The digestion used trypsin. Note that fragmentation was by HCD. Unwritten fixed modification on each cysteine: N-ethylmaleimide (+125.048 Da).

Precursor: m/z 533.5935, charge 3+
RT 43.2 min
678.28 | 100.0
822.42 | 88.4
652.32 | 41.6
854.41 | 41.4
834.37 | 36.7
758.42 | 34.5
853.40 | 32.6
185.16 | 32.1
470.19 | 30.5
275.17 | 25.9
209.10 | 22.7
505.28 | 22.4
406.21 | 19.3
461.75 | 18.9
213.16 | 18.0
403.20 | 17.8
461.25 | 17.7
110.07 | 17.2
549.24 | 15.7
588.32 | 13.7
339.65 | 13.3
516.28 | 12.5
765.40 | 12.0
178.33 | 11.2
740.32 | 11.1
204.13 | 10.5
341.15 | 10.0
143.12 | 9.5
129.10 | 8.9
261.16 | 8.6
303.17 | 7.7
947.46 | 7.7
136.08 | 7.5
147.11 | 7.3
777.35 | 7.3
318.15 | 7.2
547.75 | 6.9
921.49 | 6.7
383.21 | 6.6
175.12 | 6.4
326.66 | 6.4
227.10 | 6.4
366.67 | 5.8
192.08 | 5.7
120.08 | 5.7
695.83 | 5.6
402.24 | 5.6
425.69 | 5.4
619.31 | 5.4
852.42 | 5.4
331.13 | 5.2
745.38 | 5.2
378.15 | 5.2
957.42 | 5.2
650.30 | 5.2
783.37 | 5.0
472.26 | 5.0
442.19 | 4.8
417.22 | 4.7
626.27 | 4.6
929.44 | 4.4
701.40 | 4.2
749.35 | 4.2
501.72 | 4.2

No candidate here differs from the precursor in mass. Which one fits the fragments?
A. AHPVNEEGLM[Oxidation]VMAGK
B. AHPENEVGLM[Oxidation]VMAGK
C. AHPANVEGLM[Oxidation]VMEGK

Answer: B, AHPENEVGLM[Oxidation]VMAGK.

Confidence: 0.99
Peak labels: b6 (678.28) | y8 (822.42) | y6 (652.32) | b8 (834.37) | y8-CH4SO (758.42) | int PENE (470.19) | y3 (275.17) | b2 (209.10) | y5 (505.28) | y4 (406.21) | y9++ isotope (461.75) | y8-NH3++ (403.20) | y9++ (461.25) | H immonium (110.07) | b5 (549.24) | y6-CH4SO (588.32) | b6++ (339.65) | y7 (765.40) | y2 (204.13) | int PEN (341.15) | y1-H2O (129.10) | b9 (947.46) | y1 (147.11) | b7 (777.35) | y6-NH3++ (318.15) | b10++ (547.75) | y9 (921.49) | y7++ (383.21) | y6++ (326.66) | int PE (227.10) | y13++ (695.83) | b6-NH3++ (331.13) | int M[Oxidation]VM (378.15) | int VGLM[Oxidation] (417.22) | int PENEVG (626.27) | b9-H2O (929.44)